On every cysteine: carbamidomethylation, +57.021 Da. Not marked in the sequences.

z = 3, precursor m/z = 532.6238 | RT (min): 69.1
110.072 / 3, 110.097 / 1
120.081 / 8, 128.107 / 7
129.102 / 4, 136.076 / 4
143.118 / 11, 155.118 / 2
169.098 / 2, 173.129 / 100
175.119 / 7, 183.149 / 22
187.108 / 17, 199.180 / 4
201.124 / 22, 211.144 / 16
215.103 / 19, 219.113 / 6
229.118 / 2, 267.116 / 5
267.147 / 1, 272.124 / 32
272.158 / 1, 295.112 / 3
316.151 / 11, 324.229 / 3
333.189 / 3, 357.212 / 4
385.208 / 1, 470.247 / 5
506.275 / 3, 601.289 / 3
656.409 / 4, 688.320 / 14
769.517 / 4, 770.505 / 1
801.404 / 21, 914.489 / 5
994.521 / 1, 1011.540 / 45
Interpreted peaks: 175.12 [y1+ +R] | 333.19 [y3+ +SA] | 470.25 [y4+ +H] | 601.29 [y5+ +M] | 688.32 [y6+ +S] | 801.40 [y7+ +L] | 914.49 [y8+ +I] | 1011.54 [y9+ +P] | 506.28 [y9++] | 201.12 [b2+ +TV] | 316.15 [b3+ +D] | 994.52 [y9-NH3+] | 173.13 [a2+] | 183.15 [internal IP-CO] | 187.11 [internal VD-CO] | 211.14 [internal IP] | 215.10 [internal VD] | 272.12 [internal DVG] | 324.23 [internal IPI] | 385.21 [internal DVGI] | 110.07 [immonium H]
ID: TVDVGIPILSMHSAR
Conf.: high, 99%
Chemical formula: C69H118N20O21S | Mass error: -0.3 ppm | Intensity explained: 82% | Bonds covered: 10 of 14 | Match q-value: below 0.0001 | Measured neutral mass: 1594.850 Da | Residues the ladder does not order: T1-V2, V4-I6, S13-A14

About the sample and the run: Source organism: Microbacterium sp. Sample details: strain: HG3. The peptides result from digestion with trypsin. Which instrument? Q Exactive HF.